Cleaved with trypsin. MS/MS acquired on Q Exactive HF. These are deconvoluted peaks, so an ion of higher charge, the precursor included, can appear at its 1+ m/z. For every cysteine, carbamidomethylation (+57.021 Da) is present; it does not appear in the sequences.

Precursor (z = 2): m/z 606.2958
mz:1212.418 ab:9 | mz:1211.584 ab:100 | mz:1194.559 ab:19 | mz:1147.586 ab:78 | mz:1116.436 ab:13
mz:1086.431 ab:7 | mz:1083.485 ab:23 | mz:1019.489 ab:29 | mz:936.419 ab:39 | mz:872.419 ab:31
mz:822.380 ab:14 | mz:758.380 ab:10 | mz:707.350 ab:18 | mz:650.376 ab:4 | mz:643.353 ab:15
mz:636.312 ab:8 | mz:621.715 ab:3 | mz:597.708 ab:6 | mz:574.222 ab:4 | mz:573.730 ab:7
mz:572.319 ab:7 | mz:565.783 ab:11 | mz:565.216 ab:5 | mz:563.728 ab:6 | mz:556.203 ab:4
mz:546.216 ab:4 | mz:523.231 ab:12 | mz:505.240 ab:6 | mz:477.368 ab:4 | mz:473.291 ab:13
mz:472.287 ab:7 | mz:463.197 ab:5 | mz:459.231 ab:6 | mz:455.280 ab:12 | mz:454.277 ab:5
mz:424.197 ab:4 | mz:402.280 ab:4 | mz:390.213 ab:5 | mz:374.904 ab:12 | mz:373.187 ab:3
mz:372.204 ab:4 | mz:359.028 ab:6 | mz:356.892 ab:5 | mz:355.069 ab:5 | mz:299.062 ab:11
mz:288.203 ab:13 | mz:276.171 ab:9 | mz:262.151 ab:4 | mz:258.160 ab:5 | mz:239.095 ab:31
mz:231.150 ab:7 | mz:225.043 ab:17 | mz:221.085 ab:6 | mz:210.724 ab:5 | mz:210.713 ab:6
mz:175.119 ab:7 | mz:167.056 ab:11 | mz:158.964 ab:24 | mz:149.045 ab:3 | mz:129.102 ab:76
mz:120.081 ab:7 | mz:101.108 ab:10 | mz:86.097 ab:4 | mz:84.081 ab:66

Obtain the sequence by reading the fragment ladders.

For the precursor at m/z 606.2958 in charge state 2+, the neutral mass is 1210.577 Da.

y ladder, read from the C-terminal end, beginning with water plus a proton (19.018):
y1 175.119: +156.101 = R
y2 262.151: +87.032 = S
y4 523.231: +261.080 = maybe C(+57.02) + T, or M(+15.99) + N; order not shown
y5 636.312: +113.081 = L/I
y6 707.350: +71.038 = A
y7 822.380: +115.030 = D
y8 936.419: +114.039 = N
y9 1083.485: +147.066 = F
Intact peptide (MH+) less the final y ion: 128.10 = K

From the N-terminus, the b series, with one proton (1.007) as its origin:
b2 276.171: +275.164 = maybe F + K; order not shown
b3 390.213: +114.042 = N
b4 505.240: +115.027 = D

Partial sequence: KFNDAL[261.080]SR. Any L could be I.

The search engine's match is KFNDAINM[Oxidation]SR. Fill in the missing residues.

261.080: NM[Oxidation], 261.078 by calculation
Total: 1210.576 Da calculated, 1210.577 Da from the precursor.

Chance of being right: 0.99
Marked peaks: [(84.081, "immonium K-NH3"), (86.097, "immonium L/I"), (101.108, "a1"), (120.081, "immonium F"), (175.119, "y1"), (258.160, "b2-H2O"), (262.151, "y2"), (276.171, "b2"), (372.204, "b3-H2O"), (373.187, "b3-NH3"), (390.213, "b3"), (459.231, "y4-CH4SO"), (505.240, "b4"), (523.231, "y4"), (572.319, "y5-CH4SO"), (636.312, "y5"), (643.353, "y6-CH4SO"), (707.350, "y6"), (758.380, "y7-CH4SO"), (822.380, "y7"), (872.419, "y8-CH4SO"), (936.419, "y8"), (1019.489, "y9-CH4SO"), (1083.485, "y9"), (1211.584, "precursor")]